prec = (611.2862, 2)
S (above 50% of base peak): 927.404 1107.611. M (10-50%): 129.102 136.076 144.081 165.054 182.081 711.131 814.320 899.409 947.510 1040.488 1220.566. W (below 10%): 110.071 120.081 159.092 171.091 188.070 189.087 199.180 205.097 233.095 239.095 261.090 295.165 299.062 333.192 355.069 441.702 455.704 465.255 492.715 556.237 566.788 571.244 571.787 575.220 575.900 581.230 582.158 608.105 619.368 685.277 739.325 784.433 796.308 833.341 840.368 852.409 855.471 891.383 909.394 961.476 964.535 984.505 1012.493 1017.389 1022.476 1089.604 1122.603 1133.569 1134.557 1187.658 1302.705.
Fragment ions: 182.081: y1, 295.165: y2, 189.087: b2, 556.237: b5, 685.277: b6, 814.320: b7, 927.404: b8, 1040.488: b9, 796.308: b7-H2O, 909.394: b8-H2O, 1022.476: b9-H2O, 899.409: a8, 1012.493: a9, 110.071: imm(H), 136.076: imm(Y)
Best candidate: STETHEELLY 0.98
PTMs: none
Theoretical neutral mass: 1220.5561 Da
Bonds covered: 6 of 9
Measured neutral mass: 1220.558 Da
Order taken from the database: S1-T2, E3-H5

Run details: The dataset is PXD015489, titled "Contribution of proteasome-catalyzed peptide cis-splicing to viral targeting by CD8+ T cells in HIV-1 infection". This sample is of Homo sapiens origin. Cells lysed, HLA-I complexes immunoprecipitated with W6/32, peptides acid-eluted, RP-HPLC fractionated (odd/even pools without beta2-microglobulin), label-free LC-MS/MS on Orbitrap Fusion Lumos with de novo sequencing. The sample: strain: C8166; material: T cell line cells; treatment: uninfected; extract: HLA class I-bound peptides (W6/32 immunoprecipitation). No enzymatic digestion preceded the measurement of these peptides. Note that the instrument was Orbitrap Fusion Lumos.